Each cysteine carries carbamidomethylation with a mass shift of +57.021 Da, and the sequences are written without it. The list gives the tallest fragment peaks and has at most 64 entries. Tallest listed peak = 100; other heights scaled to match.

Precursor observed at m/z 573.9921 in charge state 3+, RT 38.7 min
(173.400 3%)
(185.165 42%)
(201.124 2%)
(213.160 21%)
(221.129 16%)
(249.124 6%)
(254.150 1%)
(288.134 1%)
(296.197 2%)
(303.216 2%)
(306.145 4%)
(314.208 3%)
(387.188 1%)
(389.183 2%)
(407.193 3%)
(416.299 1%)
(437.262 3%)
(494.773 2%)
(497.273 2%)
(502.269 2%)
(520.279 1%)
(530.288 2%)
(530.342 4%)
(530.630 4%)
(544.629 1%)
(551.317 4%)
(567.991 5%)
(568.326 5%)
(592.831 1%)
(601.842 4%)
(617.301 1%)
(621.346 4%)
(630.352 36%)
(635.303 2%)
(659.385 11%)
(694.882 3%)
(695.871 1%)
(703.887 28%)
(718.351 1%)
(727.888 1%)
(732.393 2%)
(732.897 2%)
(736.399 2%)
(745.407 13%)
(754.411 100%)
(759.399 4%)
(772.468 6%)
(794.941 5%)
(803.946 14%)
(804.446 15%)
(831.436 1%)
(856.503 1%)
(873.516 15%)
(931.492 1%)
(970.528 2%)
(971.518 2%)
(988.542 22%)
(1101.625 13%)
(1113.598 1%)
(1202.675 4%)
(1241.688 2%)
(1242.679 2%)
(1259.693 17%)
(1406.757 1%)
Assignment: IVTFGTLDTLENLRK 99%
Mods: none
Calculated mass: 1718.9567 Da
Explained intensity: 92%
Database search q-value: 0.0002
Measured neutral mass: 1718.954 Da
Residues whose order the peaks leave open: R14-K15
Interpreted peaks: 185.165 = a2; 201.124 = VT internal; 213.160 = b2; 221.129 = TF-CO internal; 249.124 = TF internal; 288.134 = TFG-H2O internal; 296.197 = b3-H2O; 303.216 = y2; 306.145 = TFG internal; 314.208 = b3; 387.188 = GTLD internal; 407.193 = TFGT internal; 416.299 = y3; 437.262 = y7²⁺; 494.773 = y8²⁺; 530.342 = y4; 551.317 = y9²⁺; 567.991 = p-H2O³⁺; 568.326 = p-H2O³⁺ isotope; 592.831 = y10-H2O²⁺; 601.842 = y10²⁺; 621.346 = y11-H2O²⁺; 630.352 = y11²⁺; 659.385 = y5; 694.882 = y12-H2O²⁺; 703.887 = y12²⁺; 745.407 = y13-H2O²⁺; 754.411 = y13²⁺; 772.468 = y6; 794.941 = y14-H2O²⁺; 803.946 = y14²⁺; 804.446 = y14²⁺ isotope; 873.516 = y7; 970.528 = y8-H2O; 971.518 = y8-NH3; 988.542 = y8; 1101.625 = y9; 1202.675 = y10; 1241.688 = y11-H2O; 1242.679 = y11-NH3; 1259.693 = y11; 1406.757 = y12

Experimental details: The material is from Ferrimicrobium acidiphilum DSM 19497. The sample: run type: fraction series; strain: DSM 19497; material: cells; fraction: basic reverse phase fraction 03. Digestion was done with trypsin. The instrument was Orbitrap Fusion, and the fragmentation method was HCD.